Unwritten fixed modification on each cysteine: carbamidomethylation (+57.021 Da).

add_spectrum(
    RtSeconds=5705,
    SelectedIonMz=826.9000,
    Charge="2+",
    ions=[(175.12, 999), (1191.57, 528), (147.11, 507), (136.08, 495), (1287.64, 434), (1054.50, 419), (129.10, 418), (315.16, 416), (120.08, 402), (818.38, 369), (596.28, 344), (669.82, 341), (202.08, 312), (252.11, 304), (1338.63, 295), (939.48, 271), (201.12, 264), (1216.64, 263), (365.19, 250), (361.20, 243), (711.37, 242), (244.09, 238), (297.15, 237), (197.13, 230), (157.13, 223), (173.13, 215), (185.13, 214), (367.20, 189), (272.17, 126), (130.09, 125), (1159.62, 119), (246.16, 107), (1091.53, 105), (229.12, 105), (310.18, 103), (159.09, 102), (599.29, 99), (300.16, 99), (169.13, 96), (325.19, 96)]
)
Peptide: NSIFHDIDGSVTGYK
Estimated probability: 99%
Chemical formula: C73H109N19O25; Theoretical neutral mass: 1651.7842 Da; Precursor error: +0.8 ppm; Share of listed intensity explained: 60%; Bonds covered: 9 of 14; Organism: Homo sapiens; Residues whose order the peaks leave open: N1-S2, I7-D8, G9-T12
Peak labels: 120.08 -> imm F, 129.10 -> y1-H2O, 130.09 -> y1-NH3, 136.08 -> imm Y, 147.11 -> y1, 173.13 -> internal SI-CO, 201.12 -> internal SI, 202.08 -> b2, 229.12 -> internal DI, 297.15 -> b3-H2O, 310.18 -> y2, 315.16 -> b3, 367.20 -> y3, 596.28 -> y11^2, 669.82 -> y12^2, 711.37 -> y7, 818.38 -> precursor-NH3^2, 939.48 -> y9, 1054.50 -> y10, 1191.57 -> y11, 1338.63 -> y12

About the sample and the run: Source organism: Homo sapiens. Sample conditions: material: cultured cells; medium: RPMI 1640 with 10% fetal calf serum. Enzymatic digestion was performed using trypsin. Which fragmentation method? HCD.